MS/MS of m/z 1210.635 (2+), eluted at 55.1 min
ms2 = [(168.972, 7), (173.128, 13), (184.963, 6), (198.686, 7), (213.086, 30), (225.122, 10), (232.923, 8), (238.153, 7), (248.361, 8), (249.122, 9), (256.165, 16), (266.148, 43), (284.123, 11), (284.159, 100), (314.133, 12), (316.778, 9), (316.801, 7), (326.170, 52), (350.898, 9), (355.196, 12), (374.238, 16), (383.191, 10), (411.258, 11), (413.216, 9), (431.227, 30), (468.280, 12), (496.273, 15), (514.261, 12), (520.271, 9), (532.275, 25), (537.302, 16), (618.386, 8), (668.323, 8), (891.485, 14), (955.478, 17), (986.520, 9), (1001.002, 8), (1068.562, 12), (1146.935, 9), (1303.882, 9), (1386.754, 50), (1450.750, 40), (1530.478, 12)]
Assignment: [Acetyl]-IQFTPDLLPADVIGTM[Oxidation]IYNIK
Assignment confidence: 0.35
Alternative assignments: other, 0.65
Observed mass: 2419.255 Da
Fragment matches: 213.09 = internal PD, 249.12 = internal FT, 256.17 = a2, 266.15 = b2-H2O, 284.12 = internal PAD, 284.16 = b2, 314.13 = internal TPD, 326.17 = internal PDL, 374.24 = y3, 383.19 = internal PADV, 413.22 = b3-H2O, 431.23 = b3, 496.27 = internal PADVI, 514.26 = b4-H2O, 520.27 = y4-NH3, 532.28 = b4, 537.30 = y4, 891.49 = y8-CH4SO, 986.52 = y18-H2O(2+), 1068.56 = y9, 1386.75 = y13-CH4SO, 1450.75 = y13

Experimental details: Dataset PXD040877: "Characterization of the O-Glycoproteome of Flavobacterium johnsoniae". The sample originates from Flavobacterium johnsoniae UW101. Recorded for this sample: strain: UW101; material: soluble fraction; extract: SDS-PAGE gel bands, trypsin digest. The digestion used trypsin. The spectra were recorded on Orbitrap Fusion Lumos.